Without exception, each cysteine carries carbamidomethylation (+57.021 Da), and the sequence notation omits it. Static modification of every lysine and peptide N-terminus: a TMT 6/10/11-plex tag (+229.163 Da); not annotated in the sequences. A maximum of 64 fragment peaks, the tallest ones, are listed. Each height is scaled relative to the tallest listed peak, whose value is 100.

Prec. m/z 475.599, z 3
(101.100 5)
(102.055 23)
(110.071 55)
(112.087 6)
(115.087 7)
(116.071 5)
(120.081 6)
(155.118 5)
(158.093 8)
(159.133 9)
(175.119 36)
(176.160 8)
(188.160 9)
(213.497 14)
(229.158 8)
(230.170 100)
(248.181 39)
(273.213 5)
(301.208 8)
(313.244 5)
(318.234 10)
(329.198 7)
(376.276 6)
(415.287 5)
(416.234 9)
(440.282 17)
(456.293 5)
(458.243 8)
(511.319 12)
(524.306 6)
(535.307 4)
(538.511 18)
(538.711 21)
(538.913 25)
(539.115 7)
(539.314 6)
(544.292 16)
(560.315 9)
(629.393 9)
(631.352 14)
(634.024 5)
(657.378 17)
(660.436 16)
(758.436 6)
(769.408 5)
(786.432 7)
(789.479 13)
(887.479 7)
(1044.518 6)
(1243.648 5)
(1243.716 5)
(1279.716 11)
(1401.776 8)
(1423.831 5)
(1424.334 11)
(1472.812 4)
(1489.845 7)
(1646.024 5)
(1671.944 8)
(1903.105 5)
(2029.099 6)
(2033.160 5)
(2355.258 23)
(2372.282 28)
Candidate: ADQLHAAVGASR [99%]
Elemental formula: C57[13C]4H102N19[15N]O19
Theoretical neutral mass: 1423.7735 Da
Share of listed intensity explained: 36%
Cleavages seen: 7 of 11
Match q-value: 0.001
Source protein: Electron transfer flavoprotein subunit alpha, mitochondrial (ETFA, P13804)
Measured neutral mass: 1423.775 Da
Order taken from the database: A7-S11
Fragment ions: immonium H (110.071), immonium R-17 (112.087), y1-17 (158.093), y1 (175.119), whole tag (230.170), a1 (273.213), b1 (301.208), b2 (416.234), b3 (544.292), y6 (560.315), y7 (631.352), b4 (657.378)

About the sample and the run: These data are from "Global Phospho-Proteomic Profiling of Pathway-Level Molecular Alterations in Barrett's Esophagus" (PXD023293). Sample organism: Homo sapiens. Conditions of this sample: material: esophageal biopsy; multiplexed: Barrett's esophagus, paired adjacent normal and non-Barrett's control biopsies. The digest was prepared with trypsin. MS/MS acquired on Q Exactive HF-X. Fragment m/z values are singly charged equivalents where a charge could be assigned, and as recorded otherwise.